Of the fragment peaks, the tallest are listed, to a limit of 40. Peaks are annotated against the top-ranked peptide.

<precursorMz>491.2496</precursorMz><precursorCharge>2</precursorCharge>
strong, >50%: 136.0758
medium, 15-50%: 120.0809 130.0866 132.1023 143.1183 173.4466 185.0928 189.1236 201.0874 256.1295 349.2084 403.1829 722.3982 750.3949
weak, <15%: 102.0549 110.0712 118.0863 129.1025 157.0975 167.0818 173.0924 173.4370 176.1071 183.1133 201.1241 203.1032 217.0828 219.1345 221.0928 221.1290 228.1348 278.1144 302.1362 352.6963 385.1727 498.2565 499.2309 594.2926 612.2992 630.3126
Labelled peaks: 102.0549 imm. E; 132.1023 y1; 136.0758 imm. Y; 173.0924 internal TA; 185.0928 b2-H2O; 189.1236 y2; 201.0874 internal AE; 203.1032 b2; 221.0928 internal YG; 228.1348 internal LN; 256.1295 b3-H2O; 278.1144 internal NY; 302.1362 internal TAE; 385.1727 b4-H2O; 403.1829 b4; 498.2565 b5-H2O; 612.2992 b6-H2O; 630.3126 b6
Call: TTAELNYGL
Estimated confidence: high
Formula: C43H68N10O16
Theoretical neutral mass: 980.4815 Da
Share of listed intensity explained: 55%
Bonds covered: 5 of 8
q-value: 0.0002
Source protein: Zinc finger MYM-type protein 2 (ZMYM2, Q9UBW7)
Residues: 1114-1122
Taxon: Homo sapiens
Precursor neutral mass: 980.485 Da
Residues whose order the peaks leave open: A3-E4, L5-N6

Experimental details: Sample source (organism): Homo sapiens. The peptides were not produced by a protease digestion step. Recorded on Orbitrap Fusion.